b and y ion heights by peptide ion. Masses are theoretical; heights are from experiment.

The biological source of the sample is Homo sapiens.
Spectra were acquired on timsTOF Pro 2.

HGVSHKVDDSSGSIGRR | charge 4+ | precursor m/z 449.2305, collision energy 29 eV
#1 175.119 [22] <y1>
#2 294.156 [26] <b3>
#3 323.193 [30] <y6^2>
#4 323.675 [47] <b6^2>
#5 366.709 [25] <y7^2>
#6 373.209 [11] <b7^2>
#7 381.188 [25] <b4>
#8 388.242 [25] <y3>
#9 410.225 [95] <y8^2>
#10 430.722 [43] <b8^2>
#11 467.739 [100] <y9^2>
#12 501.326 [10] <y4>
#13 518.247 [21] <b5>
#14 525.252 [81] <y10^2>
#15 531.752 [21] <b10^2>
#16 574.786 [61] <y11^2>
#17 575.268 [49] <b11^2>
#18 588.358 [8] <y5>
#19 638.834 [33] <y12^2>
#20 645.379 [50] <y6>
#21 646.342 [9] <b6>
#22 707.363 [19] <y13^2>
#23 732.411 [29] <y7>
#24 810.398 [9] <b16^2>
#25 819.443 [9] <y8>
#26 934.470 [31] <y9>

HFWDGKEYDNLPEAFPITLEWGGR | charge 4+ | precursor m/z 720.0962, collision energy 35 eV
#1 285.135 [26] <b2>
#2 289.162 [56] <y3>
#3 471.214 [27] <b3>
#4 475.241 [59] <y4>
#5 514.780 [68] <y9^2>
#6 532.235 [12] <b8^2>
#7 586.241 [24] <b4>
#8 604.284 [40] <y5>
#9 643.262 [100] <b5>
#10 646.770 [65] <b10^2>
#11 688.354 [28] <y12^2>
#12 703.312 [30] <b11^2>
#13 717.368 [12] <y6>
#14 816.360 [47] <b13^2>
#15 818.416 [30] <y7>
#16 925.413 [35] <b15^2>
#17 931.500 [62] <y8>
#18 973.939 [68] <b16^2>
#19 1028.552 [48] <y9>
#20 1405.617 [59] <b11>

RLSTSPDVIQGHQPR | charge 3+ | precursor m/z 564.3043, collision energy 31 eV
#1 269.148 [24] <y4^2>
#2 272.172 [15] <y2>
#3 357.224 [24] <b3>
#4 361.688 [18] <y6^2>
#5 400.230 [37] <y3>
#6 418.230 [70] <y7^2>
#7 428.730 [28] <b8^2>
#8 458.272 [7] <b4>
#9 537.289 [28] <y4>
#10 545.304 [63] <b5>
#11 573.804 [28] <y10^2>
#12 594.311 [74] <y5>
#13 617.320 [24] <y11^2>
#14 642.357 [50] <b6>
#15 722.369 [100] <y6>
#16 757.384 [84] <b7>
#17 835.453 [27] <y7>
#18 856.452 [27] <b8>
#19 969.536 [27] <b9>
#20 1049.549 [19] <y9>
#21 1097.595 [20] <b10>
#22 1154.616 [6] <b11>
#23 1291.675 [14] <b12>

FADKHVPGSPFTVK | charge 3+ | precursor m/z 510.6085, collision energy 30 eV
#1 300.150 [50] <b5^2>
#2 334.140 [50] <b3>
#3 347.229 [76] <y3>
#4 398.211 [36] <b7^2>
#5 416.732 [98] <y8^2>
#6 462.235 [47] <b4>
#7 470.238 [50] <b9^2>
#8 494.297 [60] <y4>
#9 591.350 [60] <y5>
#10 599.294 [75] <b5>
#11 678.382 [100] <y6>
#12 698.362 [22] <b6>
#13 735.404 [36] <y7>
#14 795.415 [29] <b7>
#15 832.456 [79] <y8>
#16 931.525 [24] <y9>

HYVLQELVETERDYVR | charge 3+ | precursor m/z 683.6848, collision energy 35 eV
#1 301.130 [94] <b2>
#2 354.693 [40] <y5^2>
#3 400.198 [59] <b3>
#4 437.251 [10] <y3>
#5 469.738 [57] <y7^2>
#6 513.282 [18] <b4>
#7 534.259 [52] <y8^2>
#8 640.336 [52] <y10^2>
#9 641.341 [8] <b5>
#10 704.857 [75] <y11^2>
#11 708.379 [10] <y5>
#12 749.388 [20] <b12^2>
#13 768.886 [23] <y12^2>
#14 770.383 [34] <b6>
#15 825.428 [45] <y13^2>
#16 837.421 [21] <y6>
#17 874.963 [100] <y14^2>
#18 937.968 [29] <b15^2>
#19 956.494 [17] <y15^2>
#20 1166.580 [21] <y9>

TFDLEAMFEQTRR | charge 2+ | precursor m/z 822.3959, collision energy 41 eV
#1 364.150 [32] <b3>
#2 432.268 [71] <y3>
#3 560.326 [67] <y4>
#4 606.277 [14] <b5>
#5 677.314 [49] <b6>
#6 808.355 [41] <b7>
#7 836.437 [100] <y6>
#8 1167.557 [15] <y9>
#9 1469.673 [18] <b12>

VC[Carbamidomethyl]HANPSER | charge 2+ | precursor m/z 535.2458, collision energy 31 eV
#1 260.106 [2] <b2>
#2 397.165 [52] <b3>
#3 468.202 [13] <b4>
#4 488.246 [88] <y4>
#5 582.245 [13] <b5>
#6 602.289 [40] <y5>
#7 673.326 [100] <y6>
#8 810.385 [25] <y7>
#9 895.373 [13] <b8>
#10 970.416 [3] <y8>

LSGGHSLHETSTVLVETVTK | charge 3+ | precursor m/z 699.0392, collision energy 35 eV
#1 248.160 [42] <y2>
#2 347.229 [23] <y3>
#3 395.204 [72] <b8^2>
#4 395.239 [24] <y7^2>
#5 444.774 [49] <y8^2>
#6 448.277 [77] <y4>
#7 452.225 [12] <b5>
#8 459.725 [100] <b9^2>
#9 510.249 [43] <b10^2>
#10 539.257 [21] <b6>
#11 553.765 [43] <b11^2>
#12 577.319 [60] <y5>
#13 604.289 [49] <b12^2>
#14 652.341 [70] <b7>
#15 653.823 [54] <b13^2>
#16 676.388 [78] <y6>
#17 710.365 [30] <b14^2>
#18 722.388 [38] <y13^2>
#19 778.930 [23] <y14^2>
#20 789.400 [27] <b8>
#21 789.472 [46] <y7>
#22 824.420 [19] <b16^2>
#23 888.540 [52] <y8>
#24 890.976 [16] <y16^2>
#25 918.443 [5] <b9>
#26 919.486 [6] <y17^2>
#27 947.997 [73] <y18^2>
#28 989.588 [38] <y9>
#29 991.513 [24] <y19^2>
#30 1019.490 [21] <b10>
#31 1076.620 [49] <y10>
#32 1106.522 [16] <b11>
#33 1177.667 [12] <y11>
#34 1207.570 [26] <b12>
#35 1306.710 [22] <y12>
#36 1419.723 [6] <b14>
#37 1443.769 [7] <y13>

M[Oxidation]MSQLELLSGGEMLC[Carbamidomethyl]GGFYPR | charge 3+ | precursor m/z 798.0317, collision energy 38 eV
#1 428.692 [100] <y7^2>
#2 435.235 [60] <y3>
#3 582.303 [19] <y4>
#4 607.258 [43] <b5>
#5 696.346 [87] <y6>
#6 736.300 [47] <b6>
#7 849.384 [40] <b7>
#8 856.377 [45] <y7>
#9 962.469 [64] <b8>
#10 969.461 [25] <y8>
#11 1100.502 [91] <y9>

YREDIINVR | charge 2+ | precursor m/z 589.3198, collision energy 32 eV
#1 274.187 [27] <y2>
#2 320.172 [48] <b2>
#3 388.230 [55] <y3>
#4 501.314 [39] <y4>
#5 564.241 [100] <b4>
#6 614.398 [68] <y5>
#7 677.325 [50] <b5>
#8 729.425 [80] <y6>
#9 790.409 [45] <b6>
#10 858.468 [26] <y7>
#11 904.452 [38] <b7>

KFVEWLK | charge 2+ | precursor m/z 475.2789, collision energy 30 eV
#1 260.197 [59] <y2>
#2 276.171 [62] <b2>
#3 375.239 [22] <b3>
#4 446.276 [33] <y3>
#5 504.282 [39] <b4>
#6 575.319 [72] <y4>
#7 674.387 [73] <y5>
#8 690.361 [100] <b5>
#9 803.445 [34] <b6>
#10 821.456 [66] <y6>

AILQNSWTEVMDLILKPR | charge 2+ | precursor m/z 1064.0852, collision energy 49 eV
#1 272.172 [84] <y2>
#2 400.267 [98] <y3>
#3 513.351 [42] <y4>
#4 540.314 [40] <b5>
#5 626.435 [19] <y5>
#6 627.346 [44] <b6>
#7 813.425 [72] <b7>
#8 854.546 [77] <y7>
#9 914.473 [40] <b8>
#10 985.586 [100] <y8>
#11 1084.655 [23] <y9>
#12 1142.584 [72] <b10>
#13 1213.697 [18] <y10>
#14 1273.625 [18] <b11>
#15 1314.745 [18] <y11>
#16 1500.824 [74] <y12>
#17 1587.856 [60] <y13>
#18 1614.820 [39] <b14>

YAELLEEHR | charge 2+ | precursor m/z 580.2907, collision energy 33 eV
#1 235.108 [34] <b2>
#2 312.178 [35] <y2>
#3 364.150 [49] <b3>
#4 441.220 [76] <y3>
#5 477.234 [35] <b4>
#6 570.263 [83] <y4>
#7 683.347 [100] <y5>
#8 796.431 [67] <y6>
#9 848.404 [27] <b7>
#10 925.474 [36] <y7>
#11 996.511 [26] <y8>